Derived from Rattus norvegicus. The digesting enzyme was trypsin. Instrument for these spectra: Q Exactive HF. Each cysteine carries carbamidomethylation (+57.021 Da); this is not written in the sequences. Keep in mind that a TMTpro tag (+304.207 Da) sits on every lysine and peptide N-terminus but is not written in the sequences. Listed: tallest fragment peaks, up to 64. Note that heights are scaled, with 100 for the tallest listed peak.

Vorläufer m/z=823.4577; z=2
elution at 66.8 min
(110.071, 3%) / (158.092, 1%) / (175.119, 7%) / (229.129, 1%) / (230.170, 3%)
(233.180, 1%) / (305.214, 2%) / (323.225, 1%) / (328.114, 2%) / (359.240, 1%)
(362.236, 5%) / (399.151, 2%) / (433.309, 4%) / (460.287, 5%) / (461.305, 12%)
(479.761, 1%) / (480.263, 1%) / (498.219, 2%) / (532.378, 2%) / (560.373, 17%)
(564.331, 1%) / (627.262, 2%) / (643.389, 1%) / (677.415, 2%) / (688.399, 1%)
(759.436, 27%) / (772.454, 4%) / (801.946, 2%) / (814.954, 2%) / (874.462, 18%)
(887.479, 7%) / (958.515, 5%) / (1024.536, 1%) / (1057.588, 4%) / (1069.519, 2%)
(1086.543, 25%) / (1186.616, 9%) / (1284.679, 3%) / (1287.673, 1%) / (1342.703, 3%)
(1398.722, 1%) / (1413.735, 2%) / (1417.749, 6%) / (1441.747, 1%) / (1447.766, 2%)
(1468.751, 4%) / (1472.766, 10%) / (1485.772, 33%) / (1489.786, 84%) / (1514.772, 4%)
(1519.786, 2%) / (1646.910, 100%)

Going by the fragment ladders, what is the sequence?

The precursor appears at m/z 823.4577 with charge 2+; its neutral mass is 1644.901 Da.

y ladder, read from the C-terminal end, beginning with water plus a proton (19.018):
y1 175.119: +156.101 = R
y3 359.240: +184.121 = a gap (could be A + L/I, in either order)
y4 460.287: +101.047 = T
y6 688.399: +228.112 = a gap (could be D + L/I, or E + V, or M + P, in either order)
y7 759.436: +71.037 = A
y8 874.462: +115.026 = D
y10 1086.543: +212.081 = a gap (could be D + P, in either order)
y12 1284.679: +198.136 = a mass that would fit V + V
Step from the last y ion to MH+: 361.23 = G with the terminal +304.21

b series, read from the N-terminus, beginning at a proton (1.007):
b1 362.236: +361.229 = G with the terminal +304.21
b2 461.305: +99.069 = V
b3 560.373: +99.068 = V
b5 772.454: +212.081 = a gap (could be D + P, in either order)
b6 887.479: +115.025 = D
b7 958.515: +71.036 = A
b8 1057.588: +99.073 = V
b9 1186.616: +129.028 = E
b10 1287.673: +101.057 = T
From the last b ion to the whole peptide (MH+, less water): 340.22 = a gap that this step does not resolve

Putting the steps together: GVV<212.081>DAVET<184.121>R. This is not a full sequence.

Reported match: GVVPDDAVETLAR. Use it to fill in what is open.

212.081 Da is PD, whose residues add up to 212.080.
184.121 Da is LA, whose residues add up to 184.121.
The whole peptide comes to 1644.901 Da, against 1644.901 measured.

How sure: 99%
Peak annotations: 158.09 -> y1-NH3, 175.12 -> y1, 229.13 -> y2-NH3, 305.21 -> cleaved tag, 328.11 -> int. PDD, 359.24 -> y3, 362.24 -> b1, 399.15 -> int. PDDA, 433.31 -> a2, 460.29 -> y4, 461.31 -> b2, 498.22 -> int. PDDAV, 532.38 -> a3, 560.37 -> b3, 627.26 -> int. PDDAVE, 688.40 -> y6, 759.44 -> y7, 772.45 -> b5, 874.46 -> y8, 887.48 -> b6, 958.52 -> b7, 1057.59 -> b8, 1069.52 -> y10-NH3, 1086.54 -> y10, 1186.62 -> b9, 1284.68 -> y12, 1287.67 -> b10